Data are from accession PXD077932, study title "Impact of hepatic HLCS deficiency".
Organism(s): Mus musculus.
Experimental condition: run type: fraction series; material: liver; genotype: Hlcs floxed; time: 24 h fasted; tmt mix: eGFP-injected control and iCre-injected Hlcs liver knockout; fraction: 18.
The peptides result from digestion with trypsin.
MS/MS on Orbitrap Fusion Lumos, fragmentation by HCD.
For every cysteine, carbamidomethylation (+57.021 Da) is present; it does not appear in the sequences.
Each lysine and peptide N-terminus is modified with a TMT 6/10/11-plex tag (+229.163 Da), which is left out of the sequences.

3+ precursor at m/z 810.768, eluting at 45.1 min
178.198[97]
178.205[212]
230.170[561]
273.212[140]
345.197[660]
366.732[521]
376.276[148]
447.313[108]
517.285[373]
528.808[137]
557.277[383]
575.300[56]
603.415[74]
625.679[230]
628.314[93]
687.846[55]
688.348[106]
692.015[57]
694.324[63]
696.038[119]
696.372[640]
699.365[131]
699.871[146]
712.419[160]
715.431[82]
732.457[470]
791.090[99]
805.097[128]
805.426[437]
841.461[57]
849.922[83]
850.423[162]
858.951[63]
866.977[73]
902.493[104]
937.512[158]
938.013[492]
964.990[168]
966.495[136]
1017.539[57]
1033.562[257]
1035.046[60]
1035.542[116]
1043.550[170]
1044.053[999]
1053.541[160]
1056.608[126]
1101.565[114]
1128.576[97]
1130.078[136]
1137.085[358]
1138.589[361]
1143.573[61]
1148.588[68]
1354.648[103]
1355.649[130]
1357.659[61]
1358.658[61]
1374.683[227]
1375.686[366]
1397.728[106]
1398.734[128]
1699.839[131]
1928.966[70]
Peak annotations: 376.276 y1, 447.313 y2, 603.415 y3, 732.457 y4, 366.732 y4^2, 1033.562 y6, 517.285 y6^2, 1148.588 y7, 1374.683 y9, 687.846 y9^2, 937.512 y12^2, 1043.550 y14^2, 696.038 y14^3, 345.197 b1, 557.277 b3, 628.314 b4, 1056.608 b6, 528.808 b6^2, 1397.728 b9, 699.365 b9^2, 849.922 b11^2, 715.431 y4-NH3, 1357.659 y9-NH3, 1035.046 y14-NH3^2, 805.097 precursor-NH3^3, 712.419 int. PDAAK, 230.170 whole tag, 699.871 b9^2 iso1, 850.423 b11^2 iso1, 1035.542 y14-NH3^2 iso1, 1358.658 y9-NH3 iso1, 1375.686 y9 iso1, 1398.734 b9 iso1
Hits:
* DPDAAKPEDWDERAK 99%
Mods: only the fixed ones; Intensity explained: 52%; Bonds covered: 10 of 14; From protein: Calreticulin (Calr, P14211); Species: Mus musculus; Precursor neutral mass: 2429.282 Da; Stretches of unproven order: P2-D3, A5-K6, P7-E8, W10-D11